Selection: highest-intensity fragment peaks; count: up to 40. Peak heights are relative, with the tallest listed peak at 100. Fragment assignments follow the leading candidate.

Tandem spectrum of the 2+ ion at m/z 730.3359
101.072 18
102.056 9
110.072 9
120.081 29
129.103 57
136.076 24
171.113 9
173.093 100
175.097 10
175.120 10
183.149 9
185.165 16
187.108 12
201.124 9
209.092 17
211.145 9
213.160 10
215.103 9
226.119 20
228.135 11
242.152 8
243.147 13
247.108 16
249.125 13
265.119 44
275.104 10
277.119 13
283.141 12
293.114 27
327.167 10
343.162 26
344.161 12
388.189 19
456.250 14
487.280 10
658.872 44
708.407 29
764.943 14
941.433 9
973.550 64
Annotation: 102.056 [E immonium], 120.081 [F immonium], 129.103 [y1-H2O], 249.125 [a2], 277.119 [b2], 941.433 [y7]
Leading candidate: FEELNMDMFRK
Posterior probability: 0.60
Neutral mass: 1458.657 Da

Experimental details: The sample comes from Marchantia polymorpha. Streptavidin or Myc-Trap pulldown, on-bead trypsin digestion, stage-tip desalting; nanoLC C18 (EASY-nLC) coupled to Q Exactive (Plus), DDA Top10/Top15 HCD. Digestion was done with trypsin. Peptides were fragmented with HCD and the spectra were recorded on Q Exactive.